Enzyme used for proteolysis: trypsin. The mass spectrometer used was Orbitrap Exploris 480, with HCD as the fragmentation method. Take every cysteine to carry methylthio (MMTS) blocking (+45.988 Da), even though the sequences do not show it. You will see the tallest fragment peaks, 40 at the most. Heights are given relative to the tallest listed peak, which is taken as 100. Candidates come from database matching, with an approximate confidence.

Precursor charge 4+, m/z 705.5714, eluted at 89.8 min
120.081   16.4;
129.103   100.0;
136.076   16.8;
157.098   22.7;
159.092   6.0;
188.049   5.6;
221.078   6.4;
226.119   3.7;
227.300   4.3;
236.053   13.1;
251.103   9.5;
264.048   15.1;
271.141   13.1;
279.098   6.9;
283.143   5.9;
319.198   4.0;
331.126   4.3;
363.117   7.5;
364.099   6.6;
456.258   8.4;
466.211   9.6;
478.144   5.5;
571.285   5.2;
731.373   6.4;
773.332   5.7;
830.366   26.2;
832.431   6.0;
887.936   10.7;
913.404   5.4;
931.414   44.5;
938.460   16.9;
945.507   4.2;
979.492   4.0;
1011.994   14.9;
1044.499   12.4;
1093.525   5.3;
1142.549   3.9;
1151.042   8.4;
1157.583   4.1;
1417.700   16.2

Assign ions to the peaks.
y3 +TAK 319.198
y4 +H 456.258
y5 +D 571.285
y8 +GSD 830.366
y9 +T 931.414
y9++ 466.211
y10 +I 1044.499
y11 +L 1157.583
y13 +PY 1417.700
y17++ 887.936
y18++ +T 938.460
y19++ +F 1011.994
y20++ +Y 1093.525
y21++ +D 1151.042
b2 +GV 157.098
b3 +N 271.141
y9-H2O 913.404
a2 129.103
NC-CO internal 236.053
DY-CO internal 251.103
NC internal 264.048
DY internal 279.098
TGGD internal 331.126
VNC internal 363.117
CVD internal 364.099
NCVD internal 478.144
imm. F 120.081
imm. Y 136.076

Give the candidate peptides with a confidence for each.
GVNCVDYFTGGDKPYLITGSDDHTAK
Confidence: high